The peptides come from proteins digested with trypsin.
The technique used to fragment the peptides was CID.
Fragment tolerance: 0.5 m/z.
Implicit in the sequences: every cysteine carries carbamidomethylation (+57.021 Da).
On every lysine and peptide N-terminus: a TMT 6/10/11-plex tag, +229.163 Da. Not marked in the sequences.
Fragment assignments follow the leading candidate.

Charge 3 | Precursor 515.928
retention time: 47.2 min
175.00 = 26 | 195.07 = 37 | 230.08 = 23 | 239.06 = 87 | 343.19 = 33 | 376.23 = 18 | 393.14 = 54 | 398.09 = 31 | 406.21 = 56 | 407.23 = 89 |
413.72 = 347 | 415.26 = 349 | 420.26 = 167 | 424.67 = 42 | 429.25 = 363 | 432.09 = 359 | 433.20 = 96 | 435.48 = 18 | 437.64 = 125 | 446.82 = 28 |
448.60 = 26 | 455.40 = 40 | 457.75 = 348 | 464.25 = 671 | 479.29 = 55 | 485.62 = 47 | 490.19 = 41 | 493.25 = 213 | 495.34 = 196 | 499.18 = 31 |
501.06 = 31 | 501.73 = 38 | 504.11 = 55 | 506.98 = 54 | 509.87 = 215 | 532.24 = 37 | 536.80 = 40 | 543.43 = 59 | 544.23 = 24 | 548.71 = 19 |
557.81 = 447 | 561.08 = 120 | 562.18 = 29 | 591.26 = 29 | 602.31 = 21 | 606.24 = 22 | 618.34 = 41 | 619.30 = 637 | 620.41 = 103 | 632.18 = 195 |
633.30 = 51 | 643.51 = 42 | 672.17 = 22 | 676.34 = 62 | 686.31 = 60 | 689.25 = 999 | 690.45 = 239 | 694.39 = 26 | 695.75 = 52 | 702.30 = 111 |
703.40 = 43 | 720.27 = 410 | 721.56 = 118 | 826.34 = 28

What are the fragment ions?
y1 +R (175.00), y3 +PC (432.09), y4 +E (561.08), y5 +A (632.18), y6 +G (689.25), y7 +H (826.34), y7^2 (413.72), y8^2 +T (464.25), b1 +I (343.19), b2 +F (490.19), b3 +E (619.30), b4 +T (720.27), b5^2 +H (429.25), b6^2 +G (457.75), b7^2 +A (493.25), b8^2 +E (557.81), b9^2 +P (606.24), b10^2 +C (686.31), b4-18 (702.30), b5-18^2 (420.26), a3 (591.26), prec-18^3 (509.87), y3 13C (433.20), y4 13C (562.18), b3 13C (620.41), y5 13C (633.30), y6 13C (690.45), b4-18 13C (703.40)

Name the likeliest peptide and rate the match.
1. IFETHGAEPCR 99%

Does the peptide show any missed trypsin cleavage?
There are none.

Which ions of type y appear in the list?
y1, y3, y4, y5, y6, y7 and y8.